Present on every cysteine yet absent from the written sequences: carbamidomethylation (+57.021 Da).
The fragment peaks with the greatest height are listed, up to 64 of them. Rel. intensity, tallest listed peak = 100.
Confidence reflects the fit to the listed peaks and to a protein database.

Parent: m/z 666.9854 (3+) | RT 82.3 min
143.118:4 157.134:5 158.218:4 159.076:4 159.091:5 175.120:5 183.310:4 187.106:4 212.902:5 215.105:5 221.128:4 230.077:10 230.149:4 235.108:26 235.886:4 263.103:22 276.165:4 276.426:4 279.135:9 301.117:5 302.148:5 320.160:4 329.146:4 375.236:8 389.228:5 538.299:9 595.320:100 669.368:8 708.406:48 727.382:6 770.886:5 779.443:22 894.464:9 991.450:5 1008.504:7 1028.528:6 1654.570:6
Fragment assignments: 175.120 = y1+ +R; 276.165 = y2+ +T; 375.236 = y3+ +V; 538.299 = y4+ +Y; 595.320 = y5+ +G; 708.406 = y6+ +L; 779.443 = y7+ +A; 894.464 = y8+ +D; 1008.504 = y9+ +N; 263.103 = b2+ +DF; 235.108 = a2+; 215.105 = int DV; 230.077 = int ND; 301.117 = int NDA; 320.160 = int GYV; 329.146 = int DVN
Best match: DFINDATDVNDALGYVTR
Confidence: secure
Next best: none
Modifications: none
Molecular formula: C86H131N23O32
Theoretical neutral mass: 1997.9330 Da
Intensity explained: 73%
Backbone bonds with an ion: 10 of 17
Species: Homo sapiens
Precursor neutral mass: 1997.934 Da
Stretches of unproven order: D1-F2, I3-V9

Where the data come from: Taxonomy: Homo sapiens. The sample: material: lung tissue; clinical group: adjacent non-malignant lung tissue; method: nanoLC-MS/MS, Q Exactive Plus, data-dependent, label-free. Fragmentation | HCD.